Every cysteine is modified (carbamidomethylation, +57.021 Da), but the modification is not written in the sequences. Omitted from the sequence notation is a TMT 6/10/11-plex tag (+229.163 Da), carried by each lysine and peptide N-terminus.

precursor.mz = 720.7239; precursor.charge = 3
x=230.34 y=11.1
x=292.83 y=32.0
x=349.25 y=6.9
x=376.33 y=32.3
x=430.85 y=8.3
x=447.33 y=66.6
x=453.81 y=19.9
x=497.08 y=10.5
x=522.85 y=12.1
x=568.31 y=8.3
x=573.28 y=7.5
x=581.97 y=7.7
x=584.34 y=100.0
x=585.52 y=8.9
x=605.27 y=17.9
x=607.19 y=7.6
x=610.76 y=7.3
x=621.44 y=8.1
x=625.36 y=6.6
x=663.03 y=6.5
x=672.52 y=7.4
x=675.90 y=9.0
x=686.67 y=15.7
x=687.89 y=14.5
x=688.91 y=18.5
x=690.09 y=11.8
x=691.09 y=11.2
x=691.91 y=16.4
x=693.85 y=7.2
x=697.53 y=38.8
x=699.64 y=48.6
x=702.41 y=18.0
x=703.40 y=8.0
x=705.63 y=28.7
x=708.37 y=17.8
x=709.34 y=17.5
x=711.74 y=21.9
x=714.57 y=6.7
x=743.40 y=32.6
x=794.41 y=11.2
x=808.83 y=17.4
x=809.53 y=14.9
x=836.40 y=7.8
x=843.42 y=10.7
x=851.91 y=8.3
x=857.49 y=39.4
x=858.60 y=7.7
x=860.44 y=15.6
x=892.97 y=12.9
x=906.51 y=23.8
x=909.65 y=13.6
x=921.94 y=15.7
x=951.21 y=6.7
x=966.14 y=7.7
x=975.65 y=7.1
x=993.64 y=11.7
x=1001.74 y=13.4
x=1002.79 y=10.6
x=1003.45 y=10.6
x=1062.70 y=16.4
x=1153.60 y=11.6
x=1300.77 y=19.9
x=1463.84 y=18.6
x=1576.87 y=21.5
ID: ITELGYSCFYIHAK (prob. 0.99)
Modified residues: only the fixed ones | Monoisotopic mass: 2159.1491 Da | Cleavages seen: 12 of 13
Assignments:
ion	m/z
y3^2	292.83
y4^2	349.25
y1	376.33
y5^2	430.85
y2	447.33
b8-H2O^2	568.31
y3 or y7^2	584.34
b4	686.67
y4	697.53
b5	743.40
y11^2	794.41
b12^2	857.49
y5	860.44
b13^2	892.97
b6	906.51
y13^2	909.65
b7-H2O	975.65
b7	993.64
b8	1153.60
b9	1300.77
b10	1463.84
b11	1576.87

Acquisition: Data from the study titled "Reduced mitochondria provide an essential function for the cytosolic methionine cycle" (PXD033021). The sample was sourced from Paratrimastix pyriformis. Sample conditions: material: cells; tmt channels: differential centrifugation subcellular fractions (LOPIT). The enzyme used for digestion was trypsin. Fragment spectra were generated by CID and measured on Orbitrap Fusion. MS2 resolution: low (0.5 m/z tolerance).